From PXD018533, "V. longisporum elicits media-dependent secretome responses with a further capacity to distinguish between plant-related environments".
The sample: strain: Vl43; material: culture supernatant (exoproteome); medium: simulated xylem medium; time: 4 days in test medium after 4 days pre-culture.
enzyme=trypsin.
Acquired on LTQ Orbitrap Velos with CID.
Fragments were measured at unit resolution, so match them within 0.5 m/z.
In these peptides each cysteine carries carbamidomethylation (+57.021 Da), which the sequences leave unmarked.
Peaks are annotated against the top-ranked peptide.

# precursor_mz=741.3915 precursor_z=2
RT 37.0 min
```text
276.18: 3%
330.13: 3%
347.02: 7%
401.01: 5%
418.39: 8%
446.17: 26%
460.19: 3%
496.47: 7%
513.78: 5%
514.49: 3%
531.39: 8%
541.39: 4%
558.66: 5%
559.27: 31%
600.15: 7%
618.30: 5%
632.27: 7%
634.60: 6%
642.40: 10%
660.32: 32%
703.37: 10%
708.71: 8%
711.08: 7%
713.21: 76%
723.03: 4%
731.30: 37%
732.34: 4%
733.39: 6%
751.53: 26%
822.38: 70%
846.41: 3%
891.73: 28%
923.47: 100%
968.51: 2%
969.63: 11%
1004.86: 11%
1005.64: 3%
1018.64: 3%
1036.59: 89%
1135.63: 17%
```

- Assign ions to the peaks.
  751.53 → y7
822.38 → y8 +A
923.47 → y9 +T
1036.59 → y10 +I
1135.63 → y11 +V
276.18 → b3 +AFG
347.02 → b4 +A
446.17 → b5 +V
559.27 → b6 +I
660.32 → b7 +T
731.30 → b8 +A
733.39 → y7-H2O
1018.64 → y10-H2O
330.13 → b4-NH3
541.39 → b6-H2O
642.40 → b7-H2O
968.51 → b11-H2O
531.39 → a6
703.37 → a8

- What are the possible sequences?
  1. AFGAVITAPSASYAR (prob. 0.99)

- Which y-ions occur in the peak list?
  y7, y8, y9, y10 and y11.

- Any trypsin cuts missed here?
  There are none.

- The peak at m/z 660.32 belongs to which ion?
  mz=660.32; ion=b7; description=the first 7 residues (AFGAVIT), charge 1+